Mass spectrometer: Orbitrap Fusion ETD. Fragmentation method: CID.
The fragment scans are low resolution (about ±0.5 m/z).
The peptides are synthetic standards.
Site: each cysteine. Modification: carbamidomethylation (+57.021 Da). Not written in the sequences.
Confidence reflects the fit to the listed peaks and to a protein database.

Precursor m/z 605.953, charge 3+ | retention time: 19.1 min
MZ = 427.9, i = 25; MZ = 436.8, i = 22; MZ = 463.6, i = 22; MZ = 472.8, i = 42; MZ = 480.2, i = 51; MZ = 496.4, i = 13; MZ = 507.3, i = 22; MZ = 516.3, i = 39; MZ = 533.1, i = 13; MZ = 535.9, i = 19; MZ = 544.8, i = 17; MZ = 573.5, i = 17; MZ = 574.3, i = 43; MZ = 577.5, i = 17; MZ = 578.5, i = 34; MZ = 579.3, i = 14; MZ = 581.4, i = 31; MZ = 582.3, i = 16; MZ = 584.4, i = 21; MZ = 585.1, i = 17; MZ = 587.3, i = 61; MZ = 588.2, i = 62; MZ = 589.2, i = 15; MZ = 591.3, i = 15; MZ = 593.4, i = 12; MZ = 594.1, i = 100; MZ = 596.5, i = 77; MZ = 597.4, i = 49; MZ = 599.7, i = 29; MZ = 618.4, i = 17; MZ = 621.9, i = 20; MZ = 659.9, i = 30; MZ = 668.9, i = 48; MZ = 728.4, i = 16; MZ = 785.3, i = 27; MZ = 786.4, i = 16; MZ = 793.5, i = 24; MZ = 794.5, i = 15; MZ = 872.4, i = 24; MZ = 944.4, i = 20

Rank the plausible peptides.
SLHHVPDSASGM(+15.99)TPGLGH, high, 99%

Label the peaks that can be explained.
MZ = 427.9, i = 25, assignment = unknown; MZ = 436.8, i = 22, assignment = y9++; MZ = 463.6, i = 22, assignment = unknown; MZ = 472.8, i = 42, assignment = unknown; MZ = 480.2, i = 51, assignment = y5; MZ = 496.4, i = 13, assignment = unknown; MZ = 507.3, i = 22, assignment = unknown; MZ = 516.3, i = 39, assignment = unknown; MZ = 533.1, i = 13, assignment = unknown; MZ = 535.9, i = 19, assignment = unknown; MZ = 544.8, i = 17, assignment = b11++; MZ = 573.5, i = 17, assignment = y12++; MZ = 574.3, i = 43, assignment = b5; MZ = 577.5, i = 17, assignment = unknown; MZ = 578.5, i = 34, assignment = unknown; MZ = 579.3, i = 14, assignment = unknown; MZ = 581.4, i = 31, assignment = y6; MZ = 582.3, i = 16, assignment = y6 iso1; MZ = 584.4, i = 21, assignment = unknown; MZ = 585.1, i = 17, assignment = unknown; MZ = 587.3, i = 61, assignment = unknown; MZ = 588.2, i = 62, assignment = unknown; MZ = 589.2, i = 15, assignment = unknown; MZ = 591.3, i = 15, assignment = unknown; MZ = 593.4, i = 12, assignment = unknown; MZ = 594.1, i = 100, assignment = unknown; MZ = 596.5, i = 77, assignment = unknown; MZ = 597.4, i = 49, assignment = unknown; MZ = 599.7, i = 29, assignment = unknown; MZ = 618.4, i = 17, assignment = b12++; MZ = 621.9, i = 20, assignment = y13++; MZ = 659.9, i = 30, assignment = b13-H2O++; MZ = 668.9, i = 48, assignment = b13++; MZ = 728.4, i = 16, assignment = y7; MZ = 785.3, i = 27, assignment = y8; MZ = 786.4, i = 16, assignment = unknown; MZ = 793.5, i = 24, assignment = b16-H2O++; MZ = 794.5, i = 15, assignment = unknown; MZ = 872.4, i = 24, assignment = y9; MZ = 944.4, i = 20, assignment = b9

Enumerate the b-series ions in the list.
b5, b9, b11, b12 and b13.

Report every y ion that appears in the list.
y5, y6, y7, y8, y9, y12 and y13.

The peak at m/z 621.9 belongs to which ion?
The signal at m/z 621.9 corresponds to y13++, namely the last 13 residues (PDSASGMTPGLGH), charge 2+.